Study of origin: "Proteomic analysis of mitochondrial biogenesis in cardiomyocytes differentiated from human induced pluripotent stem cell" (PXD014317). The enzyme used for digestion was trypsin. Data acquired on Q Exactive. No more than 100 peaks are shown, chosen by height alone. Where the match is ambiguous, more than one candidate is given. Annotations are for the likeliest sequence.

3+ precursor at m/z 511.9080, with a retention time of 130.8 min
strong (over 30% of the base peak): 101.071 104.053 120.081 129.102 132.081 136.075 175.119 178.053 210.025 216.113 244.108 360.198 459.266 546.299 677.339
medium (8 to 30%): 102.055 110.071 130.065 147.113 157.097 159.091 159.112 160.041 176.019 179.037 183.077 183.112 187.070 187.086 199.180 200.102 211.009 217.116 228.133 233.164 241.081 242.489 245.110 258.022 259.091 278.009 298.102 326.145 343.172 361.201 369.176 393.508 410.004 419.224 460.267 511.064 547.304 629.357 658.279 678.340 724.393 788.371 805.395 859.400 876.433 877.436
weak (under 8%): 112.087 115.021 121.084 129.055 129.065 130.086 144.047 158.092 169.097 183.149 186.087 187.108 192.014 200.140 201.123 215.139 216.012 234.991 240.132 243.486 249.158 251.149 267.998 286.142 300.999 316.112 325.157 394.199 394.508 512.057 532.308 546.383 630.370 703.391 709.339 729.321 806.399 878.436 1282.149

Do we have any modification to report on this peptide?
Modifications to report: none.

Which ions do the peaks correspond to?
y1 +R	175.119
y3 +GQ	360.198
y4 +V	459.266
y5 +S	546.299
y6 +M	677.339
y7 +Q	805.395
y8 +A	876.433
b2 +GW	244.108
b6	658.279
b7 +A	729.321
y1-NH3	158.092
y3-NH3	343.172
y7-NH3	788.371
y7-H2O 2+	394.199
y8-NH3	859.400
a2	216.113
internal GVA	228.133
internal EGV	286.142
internal EEG-H2O	298.102
internal EEG	316.112
imm. Q	101.071
imm. E	102.055
imm. M	104.053
imm. R-NH3	112.087
imm. W	159.091
a2 M+1	217.116
b2 M+1	245.110
y3 M+1	361.201
y4 M+1	460.267
y5 M+1	547.304
y6 M+1	678.340
y7 M+1	806.399
y8 M+1	877.436
y8 M+2	878.436

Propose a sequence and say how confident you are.
GWEEGVAQMSVGQR (0.99)